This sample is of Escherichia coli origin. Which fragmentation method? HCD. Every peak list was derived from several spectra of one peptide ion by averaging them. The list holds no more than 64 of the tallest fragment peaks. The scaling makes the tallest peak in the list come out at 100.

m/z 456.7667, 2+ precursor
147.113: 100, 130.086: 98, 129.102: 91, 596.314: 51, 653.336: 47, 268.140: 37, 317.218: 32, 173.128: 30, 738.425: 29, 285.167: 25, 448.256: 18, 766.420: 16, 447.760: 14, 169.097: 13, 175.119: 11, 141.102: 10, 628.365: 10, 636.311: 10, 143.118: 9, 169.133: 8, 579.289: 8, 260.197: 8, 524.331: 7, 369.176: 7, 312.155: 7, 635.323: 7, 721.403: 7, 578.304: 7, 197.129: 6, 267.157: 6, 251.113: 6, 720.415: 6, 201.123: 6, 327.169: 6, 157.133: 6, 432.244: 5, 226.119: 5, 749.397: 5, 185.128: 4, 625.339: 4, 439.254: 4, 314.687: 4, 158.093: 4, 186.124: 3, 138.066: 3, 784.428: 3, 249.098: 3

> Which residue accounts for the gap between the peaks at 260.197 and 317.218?
Peak-to-peak difference 57.021; matches glycine (G), residue mass 57.021.

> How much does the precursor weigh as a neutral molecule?
Mass (neutral) 911.519 Da, computed as (m/z − 1.00728) × 2.

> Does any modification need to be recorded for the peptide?
No, there is none to report.

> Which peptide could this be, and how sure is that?
QRPVDGLK
Confidence: confident

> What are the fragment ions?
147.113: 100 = y1, 130.086: 98 = y1-NH3, 129.102: 91 = y1-H2O, 596.314: 51 = b5, 653.336: 47 = b6, 268.140: 37 = b2-NH3, 317.218: 32 = y3, 173.128: 30 = none, 738.425: 29 = a7, 285.167: 25 = b2, 448.256: 18 = precursor-NH3^2, 766.420: 16 = b7, 447.760: 14 = precursor-H2O^2, 169.097: 13 = none, 175.119: 11 = none, 141.102: 10 = none, 628.365: 10 = y6, 636.311: 10 = b6-NH3, 143.118: 9 = none, 169.133: 8 = internal-PV-CO, 579.289: 8 = b5-NH3, 260.197: 8 = y2, 524.331: 7 = none, 369.176: 7 = internal-PVDG, 312.155: 7 = internal-PVD, 635.323: 7 = b6-H2O, 721.403: 7 = none, 578.304: 7 = b5-H2O, 197.129: 6 = internal-PV, 267.157: 6 = b2-H2O, 251.113: 6 = none, 720.415: 6 = none, 201.123: 6 = none, 327.169: 6 = b6^2, 157.133: 6 = none, 432.244: 5 = y4, 226.119: 5 = none, 749.397: 5 = b7-NH3, 185.128: 4 = none, 625.339: 4 = a6, 439.254: 4 = none, 314.687: 4 = y6^2, 158.093: 4 = none, 186.124: 3 = none, 138.066: 3 = none, 784.428: 3 = none, 249.098: 3 = none

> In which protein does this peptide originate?
Gamma-glutamylcyclotransferase family protein YtfP (ytfP, P0AE48), residues 94 to 101.

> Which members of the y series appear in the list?
y1, y2, y3, y4 and y6.